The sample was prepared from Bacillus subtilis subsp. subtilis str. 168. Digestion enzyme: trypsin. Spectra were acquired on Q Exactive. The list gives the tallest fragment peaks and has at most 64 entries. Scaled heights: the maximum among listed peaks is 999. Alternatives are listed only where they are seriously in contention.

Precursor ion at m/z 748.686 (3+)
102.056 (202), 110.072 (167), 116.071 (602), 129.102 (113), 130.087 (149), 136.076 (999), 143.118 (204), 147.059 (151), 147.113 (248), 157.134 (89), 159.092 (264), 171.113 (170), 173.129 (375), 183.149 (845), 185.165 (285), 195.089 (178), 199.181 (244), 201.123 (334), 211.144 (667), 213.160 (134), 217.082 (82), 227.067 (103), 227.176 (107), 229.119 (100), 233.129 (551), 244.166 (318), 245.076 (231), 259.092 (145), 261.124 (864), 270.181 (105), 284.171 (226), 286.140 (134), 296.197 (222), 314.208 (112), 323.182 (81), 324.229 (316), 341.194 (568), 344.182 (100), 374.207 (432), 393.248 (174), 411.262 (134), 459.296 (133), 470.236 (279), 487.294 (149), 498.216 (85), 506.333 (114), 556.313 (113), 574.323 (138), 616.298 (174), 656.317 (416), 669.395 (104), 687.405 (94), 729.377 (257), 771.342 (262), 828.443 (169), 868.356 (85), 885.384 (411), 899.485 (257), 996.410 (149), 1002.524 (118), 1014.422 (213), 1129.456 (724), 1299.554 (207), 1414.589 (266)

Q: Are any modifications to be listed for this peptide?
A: Yes, it is modified: methylation on E7.

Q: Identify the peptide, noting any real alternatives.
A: YPIISIE[Methyl]DGLDENDWEGHK
Chance of being right: 0.85

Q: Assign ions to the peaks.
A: y1 = 147.113 | y2 = 284.171 | y3 = 341.194 | y4 = 470.236 | y5 = 656.317 | y6 = 771.342 | y7 = 885.384 | y8 = 1014.422 | y9 = 1129.456 | y11 = 1299.554 | y12 = 1414.589 | b2 = 261.124 | b3 = 374.207 | b4 = 487.294 | b5 = 574.323 | b6 = 687.405 | b9 = 1002.524 | y1-H2O = 129.102 | y1-NH3 = 130.087 | y3-H2O = 323.182 | y7-NH3 = 868.356 | y8-H2O = 996.410 | b5-H2O = 556.313 | b6-H2O = 669.395 | a2 = 233.129 | a4 = 459.296 | internal GL-CO = 143.118 | internal GL = 171.113 | internal IS-CO = 173.129 | internal PI-CO = 183.149 | internal GH = 195.089 | internal II-CO = 199.181 | internal IS = 201.123 | internal PI = 211.144 | internal DE-CO = 217.082 | internal DE-H2O = 227.067 | internal II = 227.176 | internal LD = 229.119 | internal DE = 245.076 | internal E[Methyl]D = 259.092 | internal DGL = 286.140 | internal IIS-H2O = 296.197 | internal IIS = 314.208 | internal PII = 324.229 | internal SIE[Methyl] = 344.182 | internal PIIS = 411.262 | imm. E = 102.056 | imm. H = 110.072 | imm. Y = 136.076 | imm. W = 159.092

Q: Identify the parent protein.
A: Enolase (eno, P37869), residues 281 to 299.

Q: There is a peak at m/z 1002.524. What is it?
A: m/z 1002.524 = b9; the first 9 residues (YPIISIEDG), charge 1+.

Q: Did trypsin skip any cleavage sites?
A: No site was missed.